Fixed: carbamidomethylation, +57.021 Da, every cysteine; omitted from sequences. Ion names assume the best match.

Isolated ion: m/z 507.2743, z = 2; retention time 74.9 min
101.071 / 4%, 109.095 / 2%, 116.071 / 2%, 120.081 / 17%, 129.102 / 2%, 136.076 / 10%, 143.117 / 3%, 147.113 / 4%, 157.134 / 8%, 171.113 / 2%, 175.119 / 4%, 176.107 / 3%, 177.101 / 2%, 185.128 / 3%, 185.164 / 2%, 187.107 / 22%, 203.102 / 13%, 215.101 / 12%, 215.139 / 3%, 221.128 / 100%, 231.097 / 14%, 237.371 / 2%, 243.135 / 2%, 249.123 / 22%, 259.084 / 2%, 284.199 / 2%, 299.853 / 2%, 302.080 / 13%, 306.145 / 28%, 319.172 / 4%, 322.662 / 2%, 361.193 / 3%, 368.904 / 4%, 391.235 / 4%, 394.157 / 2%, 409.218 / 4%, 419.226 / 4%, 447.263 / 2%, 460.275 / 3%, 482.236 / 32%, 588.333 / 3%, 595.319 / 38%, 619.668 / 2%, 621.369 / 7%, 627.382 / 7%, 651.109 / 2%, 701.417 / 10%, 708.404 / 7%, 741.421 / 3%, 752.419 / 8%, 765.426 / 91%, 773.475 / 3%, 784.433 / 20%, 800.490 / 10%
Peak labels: immonium F at 120.081, immonium Y at 136.076, int(GL-CO) at 143.117, int(GL) at 171.113, y(1) at 175.119, a(2) at 221.128, b(2) at 249.123, int(GLI) at 284.199, b(3) at 306.145, y(3) at 319.172, a(4) at 391.235, b(4) at 419.226, int(GLIY) at 447.263, y(4) at 482.236, y(5) at 595.319, y(6) at 708.404, y(7) at 765.426
Best hit: TFGLIYSGR [very strong, 99%]
PTMs: none
Chemical formula: C47H72N12O13
Share of listed intensity explained: 64%
Backbone bonds with an ion: 6 of 8
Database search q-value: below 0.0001

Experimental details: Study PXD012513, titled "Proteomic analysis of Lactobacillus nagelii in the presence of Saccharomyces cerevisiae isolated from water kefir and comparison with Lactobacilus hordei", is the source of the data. Experimental condition: organism: Liquorilactobacillus hordei; strain: TMW 1.1822; material: whole culture cells; treatment: none (single culture); time: 10 hour; medium: water kefir medium. The digestion used trypsin. The peptide ions were fragmented by HCD; the mass spectrometer was Q Exactive HF.